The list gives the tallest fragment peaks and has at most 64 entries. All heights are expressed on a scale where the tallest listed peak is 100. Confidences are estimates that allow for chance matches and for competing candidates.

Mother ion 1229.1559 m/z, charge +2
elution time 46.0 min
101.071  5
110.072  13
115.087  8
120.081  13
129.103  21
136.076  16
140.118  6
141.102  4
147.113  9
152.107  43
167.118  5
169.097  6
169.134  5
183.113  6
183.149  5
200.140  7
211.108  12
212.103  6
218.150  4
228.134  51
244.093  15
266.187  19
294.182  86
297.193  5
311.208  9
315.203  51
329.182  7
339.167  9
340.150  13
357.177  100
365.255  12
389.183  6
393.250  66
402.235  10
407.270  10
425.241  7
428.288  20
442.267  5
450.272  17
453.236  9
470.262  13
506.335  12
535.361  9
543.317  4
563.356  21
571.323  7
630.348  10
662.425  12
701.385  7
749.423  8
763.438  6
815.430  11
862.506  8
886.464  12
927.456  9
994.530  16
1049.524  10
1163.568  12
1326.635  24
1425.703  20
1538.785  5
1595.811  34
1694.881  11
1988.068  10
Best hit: LNELPK(cr)VGIVYNYANASDLPAK
Probability: 0.99
Mods: crotonylation on K6; Calculated mass: 2456.2951 Da; Matched intensity: 80%
Peak annotations:
129.10 → y1-H2O
136.08 → imm(Y)
141.10 → internal-PA-CO
147.11 → y1
169.10 → internal-PA
200.14 → a2
211.11 → b2-NH3
218.15 → y2
228.13 → b2
244.09 → internal-NE
266.19 → internal-PK(cr)-CO
294.18 → internal-PK(cr)
297.19 → y3-H2O
315.20 → y3
329.18 → a3
339.17 → b3-H2O
340.15 → b3-NH3
357.18 → b3
393.25 → internal-PK(cr)V
428.29 → y4
442.27 → a4
450.27 → internal-PK(cr)VG
453.24 → b4-NH3
470.26 → b4
506.34 → internal-LPK(cr)V
543.32 → y5
563.36 → internal-PK(cr)VGI
630.35 → y6
662.43 → internal-PK(cr)VGIV
701.39 → y7
763.44 → b6
815.43 → y8
862.51 → b7
886.46 → y9
994.53 → y18^2
1049.52 → y10
1163.57 → y11
1326.64 → y12
1425.70 → y13
1538.79 → y14
1595.81 → y15
1694.88 → y16
1988.07 → y18

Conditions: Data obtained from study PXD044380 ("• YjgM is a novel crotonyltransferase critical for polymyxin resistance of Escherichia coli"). Source organism: Escherichia coli. Sample details: material: whole-cell protein; genotype: wild type; extract: crotonyl-lysine peptide enrichment. Proteolysis was carried out with trypsin. Instrument: Q Exactive (fragmentation by HCD).